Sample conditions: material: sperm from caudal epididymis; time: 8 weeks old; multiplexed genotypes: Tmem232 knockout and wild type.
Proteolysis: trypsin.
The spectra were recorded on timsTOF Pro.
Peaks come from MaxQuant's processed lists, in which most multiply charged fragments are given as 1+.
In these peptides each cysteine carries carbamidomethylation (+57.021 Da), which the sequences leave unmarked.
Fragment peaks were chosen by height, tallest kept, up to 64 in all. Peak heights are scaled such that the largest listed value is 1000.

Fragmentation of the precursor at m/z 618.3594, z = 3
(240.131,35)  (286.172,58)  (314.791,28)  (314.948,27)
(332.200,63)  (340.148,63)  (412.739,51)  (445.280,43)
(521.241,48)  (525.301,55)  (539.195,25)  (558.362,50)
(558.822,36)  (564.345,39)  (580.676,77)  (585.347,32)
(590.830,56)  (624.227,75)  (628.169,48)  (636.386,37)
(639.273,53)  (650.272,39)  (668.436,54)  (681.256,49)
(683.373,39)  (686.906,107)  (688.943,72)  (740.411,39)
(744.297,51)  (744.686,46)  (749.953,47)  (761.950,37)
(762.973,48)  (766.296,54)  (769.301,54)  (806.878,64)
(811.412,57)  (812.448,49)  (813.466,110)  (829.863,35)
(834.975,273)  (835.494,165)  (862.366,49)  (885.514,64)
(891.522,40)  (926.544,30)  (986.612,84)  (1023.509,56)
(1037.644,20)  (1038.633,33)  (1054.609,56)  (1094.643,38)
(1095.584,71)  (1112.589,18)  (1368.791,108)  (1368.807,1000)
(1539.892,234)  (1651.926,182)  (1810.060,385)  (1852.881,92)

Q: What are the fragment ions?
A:
332.200  y4+
445.280  y5+ +L
558.362  y6+ +I
986.612  y10+
636.386  y12++ +ER
1368.807  y13+ +P
1539.892  y14+ +K(+43.01)
834.975  y15++ +E
891.522  y16++ +L
761.950  y14-NH3++
1651.926  y15-NH3+
286.172  a3+
740.411  internal PERPFL

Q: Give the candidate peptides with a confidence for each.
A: ALEK(+43.01)PERPFLAILGGAK
Confidence: 90%
Could also be: none

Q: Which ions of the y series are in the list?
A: y4, y5, y6, y10, y12, y13, y14, y15 and y16.

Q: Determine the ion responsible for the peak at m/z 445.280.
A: That peak, m/z 445.280, is y5+: the last 5 residues (LGGAK), charge 1+.

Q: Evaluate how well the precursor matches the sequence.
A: m/z calculated: 618.3596. Resulting error: -0.4 ppm.

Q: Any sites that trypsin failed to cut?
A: No site was missed.